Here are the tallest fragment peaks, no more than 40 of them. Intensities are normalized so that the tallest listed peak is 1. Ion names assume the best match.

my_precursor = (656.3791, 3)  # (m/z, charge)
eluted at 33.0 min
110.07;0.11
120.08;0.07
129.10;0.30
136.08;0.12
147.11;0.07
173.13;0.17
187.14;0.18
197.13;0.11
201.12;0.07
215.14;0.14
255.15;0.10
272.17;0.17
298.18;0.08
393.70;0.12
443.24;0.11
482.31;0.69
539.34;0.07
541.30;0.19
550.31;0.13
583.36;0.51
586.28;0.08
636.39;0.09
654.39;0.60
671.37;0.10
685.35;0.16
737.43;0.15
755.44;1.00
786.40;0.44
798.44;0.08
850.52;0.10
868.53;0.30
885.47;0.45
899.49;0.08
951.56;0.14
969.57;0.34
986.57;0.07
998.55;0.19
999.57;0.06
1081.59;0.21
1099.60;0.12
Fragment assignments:
m/z 173.13: a2
m/z 187.14: int. LT-CO
m/z 197.13: int. LT-H2O
m/z 201.12: b2
m/z 215.14: int. LT
m/z 255.15: y2-NH3
m/z 272.17: y2
m/z 393.70: b7(2+)
m/z 443.24: b8(2+)
m/z 482.31: y4
m/z 541.30: b10-H2O(2+)
m/z 550.31: b10(2+)
m/z 583.36: y5
m/z 636.39: y6-H2O
m/z 654.39: y6
m/z 671.37: b6
m/z 737.43: y7-H2O
m/z 755.44: y7
m/z 786.40: b7
m/z 850.52: y8-H2O
m/z 868.53: y8
m/z 885.47: b8
m/z 951.56: y9-H2O
m/z 969.57: y9
m/z 998.55: b9
m/z 1081.59: b10-H2O
m/z 1099.60: b10
Top candidate: SIKENVDVLTLTATPIPR, 0.99
Chemical formula: C87H151N23O28 | Precursor error: +2.8 ppm | Matched intensity: 84% | Backbone bonds with an ion: 11 of 17 | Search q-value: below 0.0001 | Source protein: Transcription-repair-coupling factor (mfd, F0RBE1) | Protein positions: 697-714 | Organism: Cellulophaga lytica | Stretches of unproven order: S1-I2, K3-V6, P15-I16, P17-R18

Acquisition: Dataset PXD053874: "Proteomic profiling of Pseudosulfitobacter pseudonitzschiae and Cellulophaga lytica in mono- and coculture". Species in the dataset: Cellulophaga lytica and Pseudosulfitobacter pseudonitzschiae. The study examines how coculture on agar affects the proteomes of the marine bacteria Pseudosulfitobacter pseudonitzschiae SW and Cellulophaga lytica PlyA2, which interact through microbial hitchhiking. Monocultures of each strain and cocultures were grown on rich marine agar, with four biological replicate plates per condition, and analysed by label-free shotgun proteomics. Conditions of this sample: material: cells from agar colonies; medium: RMAR agar (1.2% agar). Digestion enzyme: trypsin. MS2 spectra: HCD, acquired on Orbitrap Exploris 480.